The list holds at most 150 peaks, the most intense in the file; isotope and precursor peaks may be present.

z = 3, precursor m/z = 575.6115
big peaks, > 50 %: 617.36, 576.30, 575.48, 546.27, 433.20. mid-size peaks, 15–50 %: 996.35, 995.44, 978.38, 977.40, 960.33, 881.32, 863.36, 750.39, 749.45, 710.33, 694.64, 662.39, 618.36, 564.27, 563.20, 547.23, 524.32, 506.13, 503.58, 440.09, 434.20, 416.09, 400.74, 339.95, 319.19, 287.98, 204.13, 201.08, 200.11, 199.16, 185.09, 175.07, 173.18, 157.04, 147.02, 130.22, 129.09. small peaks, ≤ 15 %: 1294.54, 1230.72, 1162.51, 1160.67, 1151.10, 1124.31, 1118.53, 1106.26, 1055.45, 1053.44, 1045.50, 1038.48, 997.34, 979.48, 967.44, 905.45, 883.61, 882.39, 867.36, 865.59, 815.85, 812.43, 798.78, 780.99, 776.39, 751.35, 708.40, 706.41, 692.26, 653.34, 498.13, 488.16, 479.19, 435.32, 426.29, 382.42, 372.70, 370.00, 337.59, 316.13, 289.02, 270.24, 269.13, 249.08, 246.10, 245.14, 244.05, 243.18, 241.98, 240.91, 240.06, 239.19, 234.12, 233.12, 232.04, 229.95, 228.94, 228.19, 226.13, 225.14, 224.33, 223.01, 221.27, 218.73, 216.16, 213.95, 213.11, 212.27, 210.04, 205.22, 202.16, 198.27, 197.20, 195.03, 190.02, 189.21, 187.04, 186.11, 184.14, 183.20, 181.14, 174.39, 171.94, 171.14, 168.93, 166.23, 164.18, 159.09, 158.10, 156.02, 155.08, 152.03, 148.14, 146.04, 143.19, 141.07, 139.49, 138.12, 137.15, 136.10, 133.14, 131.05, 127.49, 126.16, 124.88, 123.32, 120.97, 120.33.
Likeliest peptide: ESGLHADGNNIAINDGK
Reliability: 0.99
Monoisotopic mass: 1723.8125 Da
Mass error: +0.1 ppm
Explained intensity: 33%
Bond coverage: 10 of 16
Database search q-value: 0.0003
Protein: Histidine triad (HIT) protein (MSMEI_4900, I7GEJ9)
Measured neutral mass: 1723.813 Da
Assignments: 147.02 = y1, 204.13 = y2, 319.19 = y3, 433.20 = y4, 546.27 = y5, 617.36 = y6, 524.32 = b5, 710.33 = b7, 881.32 = b9, 995.44 = b10, 129.09 = y1-H2O, 692.26 = b7-H2O, 863.36 = b9-H2O, 977.40 = b10-H2O, 246.10 = a3, 434.20 = y4 M+1, 547.23 = y5 M+1, 618.36 = y6 M+1, 882.39 = b9 M+1, 996.35 = b10 M+1

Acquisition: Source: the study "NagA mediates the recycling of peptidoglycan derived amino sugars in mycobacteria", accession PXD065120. Species of origin: Mycolicibacterium smegmatis. Sample details: material: whole cells; medium: Middlebrook 7H9; time: mid-exponential phase (OD600 0.8); genotype: nagA deletion mutant. Protease used: trypsin. The spectra were recorded on Orbitrap Fusion. Fragment masses are of low resolution, good to about 0.5 m/z.